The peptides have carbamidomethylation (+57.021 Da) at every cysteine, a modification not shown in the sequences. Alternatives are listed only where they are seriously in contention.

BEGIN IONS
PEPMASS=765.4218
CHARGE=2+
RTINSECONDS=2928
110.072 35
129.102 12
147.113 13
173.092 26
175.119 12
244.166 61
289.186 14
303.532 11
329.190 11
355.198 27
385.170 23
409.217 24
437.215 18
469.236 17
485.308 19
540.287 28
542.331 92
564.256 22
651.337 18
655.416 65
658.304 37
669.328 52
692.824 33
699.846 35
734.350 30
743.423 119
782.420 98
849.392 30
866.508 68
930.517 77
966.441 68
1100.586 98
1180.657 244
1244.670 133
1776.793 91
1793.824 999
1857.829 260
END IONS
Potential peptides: {"TALGSGLM(ox)QLGLQPK": "high, 99%"}
Mods: oxidation on M8
Elemental formula: C66H116N18O21S
Mass error: +0.5 ppm
Matched intensity: 20%
Bonds covered: 8 of 14
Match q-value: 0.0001
Measured neutral mass: 1528.829 Da
Residues the ladder does not order: T1-A2, G4-L7, M8-Q9, L12-Q13
Fragment matches: {"y1": 147.113, "y2": 244.166, "y4": 485.308, "y5": 542.331, "y6": 655.416, "y8": 930.517, "y12": 1244.670, "b2": 173.092, "y1-H2O": 129.102, "y3-NH3": 355.198, "y8-CH4SO": 866.508, "b6-H2O": 469.236}

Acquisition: Taxonomy: Chlamydomonas reinhardtii. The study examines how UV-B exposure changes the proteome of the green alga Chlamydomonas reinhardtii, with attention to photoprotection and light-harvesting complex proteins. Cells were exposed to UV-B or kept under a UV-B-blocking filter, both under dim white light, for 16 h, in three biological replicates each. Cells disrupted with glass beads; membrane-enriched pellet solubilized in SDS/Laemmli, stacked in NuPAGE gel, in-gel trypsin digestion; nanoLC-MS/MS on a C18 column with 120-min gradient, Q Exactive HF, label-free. Recorded for this sample: material: cells, membrane-enriched pellet; treatment: control (UV-B blocked); time: 16 h; medium: High Salt Medium. Protein cleavage by trypsin. Instrument for these spectra: Q Exactive HF.